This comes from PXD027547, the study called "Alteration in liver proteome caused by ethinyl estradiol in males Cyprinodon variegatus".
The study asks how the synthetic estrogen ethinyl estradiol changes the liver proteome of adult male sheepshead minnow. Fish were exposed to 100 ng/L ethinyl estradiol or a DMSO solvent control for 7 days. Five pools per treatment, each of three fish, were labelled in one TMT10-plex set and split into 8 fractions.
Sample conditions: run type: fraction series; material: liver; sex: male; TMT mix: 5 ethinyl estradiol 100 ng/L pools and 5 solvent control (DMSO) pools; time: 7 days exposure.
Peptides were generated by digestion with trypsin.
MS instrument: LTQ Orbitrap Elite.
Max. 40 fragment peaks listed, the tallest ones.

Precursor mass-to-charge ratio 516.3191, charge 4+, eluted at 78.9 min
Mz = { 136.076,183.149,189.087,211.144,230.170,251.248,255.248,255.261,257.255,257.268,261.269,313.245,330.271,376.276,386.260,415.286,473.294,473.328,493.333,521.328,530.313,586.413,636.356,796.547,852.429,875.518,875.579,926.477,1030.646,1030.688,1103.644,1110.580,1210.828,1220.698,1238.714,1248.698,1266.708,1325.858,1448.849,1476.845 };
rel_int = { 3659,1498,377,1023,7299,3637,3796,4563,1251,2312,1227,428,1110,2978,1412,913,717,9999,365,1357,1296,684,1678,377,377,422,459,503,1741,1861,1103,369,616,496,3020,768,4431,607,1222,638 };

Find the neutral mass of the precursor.
Neutral mass: 2061.247 Da; formula: (m/z − 1.00728) × 4.

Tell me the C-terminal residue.
The residue is lysine (K).

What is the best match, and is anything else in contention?
1. YK[TMT6plex]DTDGK[TMT6plex]PLLPK[TMT6plex], 99%

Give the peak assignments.
  376.276 y_1
  473.328 y_2
  586.413 y_3
  796.547 y_5
  1210.828 y_7
  1325.858 y_8
  521.328 b_2
  636.356 b_3
  852.429 b_5
  1266.708 b_7
  1476.845 b_9
  1248.698 b_7-H2O
  493.333 a_2
  1238.714 a_7
  1448.849 a_9
  530.313 int. DGK[TMT6plex]
  136.076 imm. Y
  230.170 tag ion

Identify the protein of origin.
6-phosphogluconate dehydrogenase, decarboxylating (A0A3Q2FZD7), residues 242 to 253.

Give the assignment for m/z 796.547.
At m/z 796.547 the ion is y_5, which denotes the last 5 residues (PLLPK), charge 1+.